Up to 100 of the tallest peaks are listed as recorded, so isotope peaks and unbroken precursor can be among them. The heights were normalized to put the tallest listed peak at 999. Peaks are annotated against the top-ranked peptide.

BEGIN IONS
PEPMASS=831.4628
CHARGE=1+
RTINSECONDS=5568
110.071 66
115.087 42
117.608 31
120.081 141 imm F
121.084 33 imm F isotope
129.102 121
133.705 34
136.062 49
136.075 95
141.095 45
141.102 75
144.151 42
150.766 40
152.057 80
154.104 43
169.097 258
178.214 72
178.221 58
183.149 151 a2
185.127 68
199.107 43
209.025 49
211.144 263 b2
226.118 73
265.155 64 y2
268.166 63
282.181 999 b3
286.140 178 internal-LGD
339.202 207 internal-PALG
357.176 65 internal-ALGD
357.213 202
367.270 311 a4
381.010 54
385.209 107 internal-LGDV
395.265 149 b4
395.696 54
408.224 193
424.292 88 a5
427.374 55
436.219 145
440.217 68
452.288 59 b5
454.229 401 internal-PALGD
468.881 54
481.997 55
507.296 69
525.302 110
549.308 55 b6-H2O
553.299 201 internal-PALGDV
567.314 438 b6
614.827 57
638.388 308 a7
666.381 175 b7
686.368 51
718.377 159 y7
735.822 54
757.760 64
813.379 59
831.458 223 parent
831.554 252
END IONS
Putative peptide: LPALGDVF
Assignment confidence: 0.99
Lower-ranked matches: n/a
Modifications: none
Formula: C40H62N8O11
Calculated monoisotopic mass: 830.4538 Da
Precursor error: +2.1 ppm
Matched intensity: 61%
Backbone bonds with an ion: 7 of 7
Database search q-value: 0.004
From protein: Asparagine--tRNA ligase, cytoplasmic (NARS1, O43776)
Protein positions: 308-315
Species: Homo sapiens
Neutral mass: 830.456 Da
Residues whose order the peaks leave open: none

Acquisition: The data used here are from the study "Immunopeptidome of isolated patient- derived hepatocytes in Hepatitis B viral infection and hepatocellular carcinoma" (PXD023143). Taxon: Homo sapiens. The sample: extract: HLA-I bound peptides (immunoprecipitation). Was there a digestion step? No, the peptides were measured without protease treatment. For these measurements the instrument was Orbitrap Fusion Lumos and fragmentation was done by HCD.